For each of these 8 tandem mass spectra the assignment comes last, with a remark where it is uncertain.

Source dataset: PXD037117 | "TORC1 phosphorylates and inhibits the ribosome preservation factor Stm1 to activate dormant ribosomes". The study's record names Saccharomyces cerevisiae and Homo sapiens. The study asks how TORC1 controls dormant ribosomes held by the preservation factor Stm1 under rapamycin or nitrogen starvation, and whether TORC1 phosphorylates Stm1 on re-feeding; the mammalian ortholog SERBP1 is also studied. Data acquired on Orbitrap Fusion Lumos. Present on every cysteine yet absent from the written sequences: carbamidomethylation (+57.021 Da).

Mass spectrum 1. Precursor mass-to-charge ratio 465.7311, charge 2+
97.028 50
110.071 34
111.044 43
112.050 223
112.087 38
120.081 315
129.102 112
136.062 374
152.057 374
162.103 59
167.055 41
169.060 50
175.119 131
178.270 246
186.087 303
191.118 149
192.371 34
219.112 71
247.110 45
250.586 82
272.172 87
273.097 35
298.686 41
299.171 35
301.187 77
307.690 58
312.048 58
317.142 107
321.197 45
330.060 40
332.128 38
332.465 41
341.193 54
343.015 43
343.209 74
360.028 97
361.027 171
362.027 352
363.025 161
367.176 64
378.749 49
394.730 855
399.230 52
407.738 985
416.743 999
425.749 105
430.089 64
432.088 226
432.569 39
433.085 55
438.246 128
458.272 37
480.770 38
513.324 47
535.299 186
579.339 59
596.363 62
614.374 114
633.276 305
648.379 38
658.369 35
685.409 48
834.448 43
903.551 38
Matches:
1. FATS[Phospho]LRR 90%
2. FAT[Phospho]SLRR 5%
The fragments leave the site open.
Labelled peaks under the best match: y1 175.12; b2 219.11; y4-H3PO4 513.32; y5-H3PO4 614.37; y5-H3PO4^2 307.69; y6-H3PO4 685.41; y6-H3PO4^2 343.21; b6-H3PO4 658.37; a2 191.12; parent-H3PO4^2 416.74; imm R-NH3 112.09; imm F 120.08

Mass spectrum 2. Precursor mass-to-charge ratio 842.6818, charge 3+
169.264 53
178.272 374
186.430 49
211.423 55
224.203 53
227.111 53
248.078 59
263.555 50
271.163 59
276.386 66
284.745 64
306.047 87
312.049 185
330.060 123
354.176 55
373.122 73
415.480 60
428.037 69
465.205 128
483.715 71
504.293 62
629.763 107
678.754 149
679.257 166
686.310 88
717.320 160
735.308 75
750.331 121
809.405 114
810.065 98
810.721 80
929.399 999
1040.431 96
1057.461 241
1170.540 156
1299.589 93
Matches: no confident match

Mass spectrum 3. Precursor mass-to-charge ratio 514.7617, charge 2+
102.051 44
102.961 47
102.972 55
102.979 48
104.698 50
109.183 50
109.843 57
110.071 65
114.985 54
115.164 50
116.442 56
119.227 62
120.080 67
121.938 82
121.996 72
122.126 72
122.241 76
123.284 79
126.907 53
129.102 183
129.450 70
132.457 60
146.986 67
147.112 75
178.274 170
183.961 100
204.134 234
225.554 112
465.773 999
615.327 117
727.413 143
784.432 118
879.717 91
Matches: not identified

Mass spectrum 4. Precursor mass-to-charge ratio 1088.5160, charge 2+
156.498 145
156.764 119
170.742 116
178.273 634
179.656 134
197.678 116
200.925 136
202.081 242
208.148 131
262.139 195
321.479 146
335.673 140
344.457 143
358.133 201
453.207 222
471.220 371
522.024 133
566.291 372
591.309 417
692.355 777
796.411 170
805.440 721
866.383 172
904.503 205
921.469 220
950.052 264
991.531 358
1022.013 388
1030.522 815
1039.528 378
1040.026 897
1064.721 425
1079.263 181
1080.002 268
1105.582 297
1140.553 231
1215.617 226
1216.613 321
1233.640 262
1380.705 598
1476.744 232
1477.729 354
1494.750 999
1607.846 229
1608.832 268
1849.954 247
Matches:
1. NSSS[Phospho]LLNFQNSVLTSNKDK 70%
2. NSS[Phospho]SLLNFQNSVLTSNKDK 25%
The fragments leave the site open.
Labelled peaks under the best match: y2 262.14; y5 591.31; y6 692.36; y7 805.44; y8 904.50; y9 991.53; y10 1105.58; y11 1233.64; y12 1380.71; y13 1494.75; y14 1607.85; b2 202.08; y11-NH3 1216.61; y13-H2O 1476.74; y13-NH3 1477.73; b4-H3PO4 358.13; b5-H3PO4 471.22; parent-H3PO4^2 1039.53; parent-NH3^2 1080.00; parent-H3PO4^2 iso1 1040.03; y14 iso1 1608.83

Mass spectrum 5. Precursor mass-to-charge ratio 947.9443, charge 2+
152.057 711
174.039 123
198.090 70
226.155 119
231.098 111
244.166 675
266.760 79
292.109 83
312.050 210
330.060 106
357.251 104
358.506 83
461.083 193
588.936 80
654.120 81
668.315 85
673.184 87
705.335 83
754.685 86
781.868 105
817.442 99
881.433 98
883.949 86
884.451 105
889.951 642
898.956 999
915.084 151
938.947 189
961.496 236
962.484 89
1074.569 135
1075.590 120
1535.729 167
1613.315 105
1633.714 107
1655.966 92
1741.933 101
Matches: not identified

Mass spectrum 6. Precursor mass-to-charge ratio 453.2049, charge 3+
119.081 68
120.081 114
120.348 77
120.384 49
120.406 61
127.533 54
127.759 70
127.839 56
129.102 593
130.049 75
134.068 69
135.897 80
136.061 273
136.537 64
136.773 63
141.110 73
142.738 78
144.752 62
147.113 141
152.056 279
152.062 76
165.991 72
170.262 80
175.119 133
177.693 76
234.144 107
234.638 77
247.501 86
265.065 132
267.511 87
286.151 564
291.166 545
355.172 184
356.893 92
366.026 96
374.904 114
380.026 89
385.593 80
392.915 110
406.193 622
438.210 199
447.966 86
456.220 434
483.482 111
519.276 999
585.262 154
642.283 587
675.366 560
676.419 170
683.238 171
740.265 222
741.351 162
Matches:
1. RES[Phospho]TEGVLDGSK 95%
Labelled peaks: y1 147.11; y2 234.14; y3 291.17; y4 406.19; y5 519.28; y7 675.37; b2 286.15; b5 683.24; b6 740.27; y1-H2O 129.10; b3-H3PO4 355.17; b4-H3PO4 456.22; b5-H3PO4 585.26; b6-H3PO4 642.28; b7-H3PO4 741.35

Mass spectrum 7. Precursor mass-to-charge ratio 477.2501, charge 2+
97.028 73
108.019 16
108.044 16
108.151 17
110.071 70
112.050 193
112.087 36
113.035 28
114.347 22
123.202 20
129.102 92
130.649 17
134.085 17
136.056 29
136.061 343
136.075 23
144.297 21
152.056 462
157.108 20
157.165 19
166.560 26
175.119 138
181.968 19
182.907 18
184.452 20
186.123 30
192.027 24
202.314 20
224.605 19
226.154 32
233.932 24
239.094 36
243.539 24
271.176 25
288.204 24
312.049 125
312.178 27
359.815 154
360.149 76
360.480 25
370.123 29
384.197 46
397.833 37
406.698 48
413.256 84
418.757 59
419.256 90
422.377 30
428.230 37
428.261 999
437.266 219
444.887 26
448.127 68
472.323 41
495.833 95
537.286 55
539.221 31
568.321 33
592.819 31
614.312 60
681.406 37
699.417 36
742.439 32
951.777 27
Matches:
1. RAS[Phospho]SALLR 50%
2. RASS[Phospho]ALLR 45%
The fragments leave the site open.
Labelled peaks under the best match: y1 175.12; y2 288.20; y4 472.32; y1-H2O 157.11; y2-NH3 271.18; y7-H3PO4 699.42; b4-H3PO4 384.20; b6-H3PO4 568.32; b7-H3PO4 681.41; parent-H3PO4^2 428.26; imm R-NH3 112.09

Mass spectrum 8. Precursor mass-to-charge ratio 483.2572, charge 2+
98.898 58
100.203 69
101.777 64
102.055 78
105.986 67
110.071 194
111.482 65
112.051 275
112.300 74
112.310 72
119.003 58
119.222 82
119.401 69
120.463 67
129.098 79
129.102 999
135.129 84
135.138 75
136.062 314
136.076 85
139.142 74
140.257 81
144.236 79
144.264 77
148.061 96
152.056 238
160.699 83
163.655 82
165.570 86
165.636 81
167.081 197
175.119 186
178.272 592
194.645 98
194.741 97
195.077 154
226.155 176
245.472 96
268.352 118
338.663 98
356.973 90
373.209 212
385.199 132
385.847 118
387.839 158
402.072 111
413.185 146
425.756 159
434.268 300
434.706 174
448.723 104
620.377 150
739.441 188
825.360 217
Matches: no peptide assigned